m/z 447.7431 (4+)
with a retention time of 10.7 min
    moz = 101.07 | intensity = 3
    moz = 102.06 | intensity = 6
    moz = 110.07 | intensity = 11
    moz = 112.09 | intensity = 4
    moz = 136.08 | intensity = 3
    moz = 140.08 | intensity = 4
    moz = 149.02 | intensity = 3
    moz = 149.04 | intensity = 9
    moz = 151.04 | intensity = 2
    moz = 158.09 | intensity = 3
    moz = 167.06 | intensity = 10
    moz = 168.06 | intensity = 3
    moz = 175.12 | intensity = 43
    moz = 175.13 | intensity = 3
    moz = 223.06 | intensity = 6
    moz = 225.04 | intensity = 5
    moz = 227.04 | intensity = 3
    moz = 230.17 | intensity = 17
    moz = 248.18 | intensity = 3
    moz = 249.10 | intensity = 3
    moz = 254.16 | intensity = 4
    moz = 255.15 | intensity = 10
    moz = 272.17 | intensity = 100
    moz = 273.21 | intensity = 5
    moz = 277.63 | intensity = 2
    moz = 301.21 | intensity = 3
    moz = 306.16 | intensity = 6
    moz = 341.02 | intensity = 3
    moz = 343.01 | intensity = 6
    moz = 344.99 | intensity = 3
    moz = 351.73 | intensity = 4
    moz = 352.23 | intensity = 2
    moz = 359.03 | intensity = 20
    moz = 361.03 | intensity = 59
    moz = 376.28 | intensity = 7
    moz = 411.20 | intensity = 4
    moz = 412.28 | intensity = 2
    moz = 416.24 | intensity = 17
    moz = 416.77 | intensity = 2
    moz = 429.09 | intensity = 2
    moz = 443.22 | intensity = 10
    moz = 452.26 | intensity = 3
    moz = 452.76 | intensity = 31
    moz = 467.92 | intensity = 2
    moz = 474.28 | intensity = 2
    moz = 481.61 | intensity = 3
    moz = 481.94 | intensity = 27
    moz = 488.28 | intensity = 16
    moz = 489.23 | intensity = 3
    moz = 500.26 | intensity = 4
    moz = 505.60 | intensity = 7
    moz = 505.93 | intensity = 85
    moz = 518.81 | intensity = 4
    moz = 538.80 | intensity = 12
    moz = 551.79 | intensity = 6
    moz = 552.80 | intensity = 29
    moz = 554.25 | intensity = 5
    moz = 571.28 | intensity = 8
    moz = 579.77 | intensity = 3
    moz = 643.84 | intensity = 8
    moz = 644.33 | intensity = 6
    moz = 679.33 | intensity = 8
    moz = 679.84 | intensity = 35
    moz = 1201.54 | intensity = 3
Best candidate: [+229.1629]-K[+229.1629]DSDAEIQHMR
P(correct): 99%
Modified residues: a TMT 6/10/11-plex tag on the N-terminus and a TMT 6/10/11-plex tag on K1; Calculated mass: 1786.9402 Da; Precursor mass error: +1.7 ppm; Bond coverage: 9 of 10; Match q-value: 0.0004; Species: Gallus gallus
Explained peaks: 101.07 [imm. Q], 102.06 [imm. E], 110.07 [imm. H], 112.09 [imm. R-NH3], 158.09 [y1-NH3], 175.12 [y1], 230.17 [tag ion], 277.63 [y4-NH3^2+], 306.16 [y2], 351.73 [b2^2+], 443.22 [y3], 452.76 [b4^2+], 488.28 [b5^2+], 552.80 [b6^2+], 554.25 [y4-NH3], 571.28 [y4], 1201.54 [y10]

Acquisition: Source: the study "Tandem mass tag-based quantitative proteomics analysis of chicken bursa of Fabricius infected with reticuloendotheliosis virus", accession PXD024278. The sample originates from Gallus gallus. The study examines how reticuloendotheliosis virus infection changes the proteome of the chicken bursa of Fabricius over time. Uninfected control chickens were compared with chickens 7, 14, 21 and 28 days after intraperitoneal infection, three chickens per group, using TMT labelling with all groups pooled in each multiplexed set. Sample conditions: strain: specific-pathogen-free chicken; material: bursa of Fabricius; fraction: 5. Proteolytic enzyme: trypsin. For these measurements the instrument was Q Exactive Plus and fragmentation was done by HCD.